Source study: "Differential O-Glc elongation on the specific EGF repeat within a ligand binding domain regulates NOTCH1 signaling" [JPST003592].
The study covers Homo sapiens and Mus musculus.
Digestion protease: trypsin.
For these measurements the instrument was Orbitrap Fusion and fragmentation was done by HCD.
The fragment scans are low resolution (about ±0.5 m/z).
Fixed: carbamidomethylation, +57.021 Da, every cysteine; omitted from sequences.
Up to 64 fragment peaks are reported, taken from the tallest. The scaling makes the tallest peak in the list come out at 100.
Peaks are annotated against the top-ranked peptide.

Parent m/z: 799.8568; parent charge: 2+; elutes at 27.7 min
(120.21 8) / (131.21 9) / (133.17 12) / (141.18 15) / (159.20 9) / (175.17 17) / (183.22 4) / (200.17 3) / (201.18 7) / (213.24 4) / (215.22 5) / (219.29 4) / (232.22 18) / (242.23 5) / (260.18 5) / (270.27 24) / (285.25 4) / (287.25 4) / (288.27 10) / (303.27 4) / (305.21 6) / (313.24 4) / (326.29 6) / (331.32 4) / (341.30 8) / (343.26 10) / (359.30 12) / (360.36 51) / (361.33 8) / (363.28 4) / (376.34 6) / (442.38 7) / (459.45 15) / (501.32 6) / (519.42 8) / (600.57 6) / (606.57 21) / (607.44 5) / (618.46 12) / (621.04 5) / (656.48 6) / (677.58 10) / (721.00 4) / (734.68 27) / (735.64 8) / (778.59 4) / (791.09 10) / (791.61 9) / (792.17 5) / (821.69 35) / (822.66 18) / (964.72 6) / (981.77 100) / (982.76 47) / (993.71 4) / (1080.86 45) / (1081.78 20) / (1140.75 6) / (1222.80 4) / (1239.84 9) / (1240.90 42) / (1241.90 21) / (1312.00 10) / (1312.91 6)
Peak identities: 175.17 -> y1 +R | 303.27 -> y2 +Q | 360.36 -> y3 +G | 459.45 -> y4 +V | 606.57 -> y5 +F | 677.58 -> y6 +A | 734.68 -> y7 +G | 821.69 -> y8 +S | 981.77 -> y9 +C | 1080.86 -> y10 +V | 1240.90 -> y11 +C | 621.04 -> y11^2 | 1312.00 -> y12 +A | 656.48 -> y12^2 | 721.00 -> y13^2 +E | 159.20 -> b2 +GT | 288.27 -> b3 +E | 359.30 -> b4 +A | 519.42 -> b5 +C | 618.46 -> b6 +V | 778.59 -> b7 +C | 993.71 -> b10 +SGA | 1140.75 -> b11 +F | 1239.84 -> b12 +V | 285.25 -> y2-18 | 343.26 -> y3-17 | 442.38 -> y4-17 | 964.72 -> y9-17 | 1222.80 -> y11-18 | 141.18 -> b2-18 | 270.27 -> b3-18 | 341.30 -> b4-18 | 501.32 -> b5-18 | 600.57 -> b6-18 | 131.21 -> a2 | 260.18 -> a3 | 331.32 -> a4 | 791.09 -> parent-18^2 | 120.21 -> immonium F | 361.33 -> y3+i | 607.44 -> y5+i | 735.64 -> y7+i | 822.66 -> y8+i | 982.76 -> y9+i | 1081.78 -> y10+i | 1241.90 -> y11+i | 1312.91 -> y12+i
Rank 1: GTEACVCSGAFVGQR (prob. 99%)
PTMs: only the fixed ones
Chemical formula: C64H103N21O23S2
Calculated monoisotopic mass: 1597.6977 Da
Explained intensity: 87%
Backbone bonds with an ion: 13 of 14
Neutral mass: 1597.699 Da
Order taken from the database: G1-T2